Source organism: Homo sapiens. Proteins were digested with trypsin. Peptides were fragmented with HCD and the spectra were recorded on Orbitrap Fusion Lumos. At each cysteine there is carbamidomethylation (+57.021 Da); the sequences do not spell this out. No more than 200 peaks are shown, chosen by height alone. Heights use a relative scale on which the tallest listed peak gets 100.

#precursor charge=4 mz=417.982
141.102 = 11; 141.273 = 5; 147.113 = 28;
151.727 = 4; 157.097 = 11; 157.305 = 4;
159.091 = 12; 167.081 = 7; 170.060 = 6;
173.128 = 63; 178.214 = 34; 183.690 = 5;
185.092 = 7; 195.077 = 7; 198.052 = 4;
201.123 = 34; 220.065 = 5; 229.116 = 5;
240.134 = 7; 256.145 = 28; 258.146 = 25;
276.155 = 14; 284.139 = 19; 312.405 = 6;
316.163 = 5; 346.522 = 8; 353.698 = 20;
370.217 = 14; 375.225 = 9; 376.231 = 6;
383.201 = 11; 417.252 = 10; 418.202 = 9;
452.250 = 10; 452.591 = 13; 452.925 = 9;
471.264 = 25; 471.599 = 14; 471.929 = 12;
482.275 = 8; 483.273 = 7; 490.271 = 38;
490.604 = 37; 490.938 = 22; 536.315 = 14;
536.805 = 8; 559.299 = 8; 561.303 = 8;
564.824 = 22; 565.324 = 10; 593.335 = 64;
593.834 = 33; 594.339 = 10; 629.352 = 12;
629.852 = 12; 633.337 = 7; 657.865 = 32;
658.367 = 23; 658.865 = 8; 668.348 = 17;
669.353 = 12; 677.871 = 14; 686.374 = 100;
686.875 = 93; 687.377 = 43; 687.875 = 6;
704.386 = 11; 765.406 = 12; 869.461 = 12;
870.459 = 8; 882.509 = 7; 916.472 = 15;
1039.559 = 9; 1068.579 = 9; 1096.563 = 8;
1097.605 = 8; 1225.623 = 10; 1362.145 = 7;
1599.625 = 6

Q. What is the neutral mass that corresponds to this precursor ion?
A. 1667.899 Da, calculated as (m/z − 1.00728) × 4.

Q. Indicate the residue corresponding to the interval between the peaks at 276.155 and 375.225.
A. The gap equals 99.070 and corresponds to valine (V), which has a residue mass of 99.068.

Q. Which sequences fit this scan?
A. LSPWIRPDSK(+114.04)VEK [0.99]

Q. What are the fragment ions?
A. 147.113 = y(1), 157.097 = int(SP-CO), 159.091 = imm W, 167.081 = int(SP-H2O), 173.128 = a(2), 185.092 = int(SP), 201.123 = b(2), 229.116 = int(VE), 256.145 = int(PW-CO), 258.146 = y(2)-H2O, 276.155 = y(2), 284.139 = int(PW), 375.225 = y(3), 482.275 = int(IRPD), 490.271 = y(11)^3, 490.604 = y(11)^3+i, 490.938 = y(11)^3+2i, 593.335 = y(9)^2, 593.834 = y(9)^2+i, 594.339 = y(9)^2+2i, 686.374 = y(10)^2, 686.875 = y(10)^2+i, 687.377 = y(10)^2+2i, 687.875 = y(10)^2+3i, 704.386 = y(5), 765.406 = int(PWIRPD), 916.472 = y(7)

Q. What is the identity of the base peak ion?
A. For m/z 686.374, the assignment is y(10)^2: the last 10 residues (WIRPDSKVEK), charge 2+.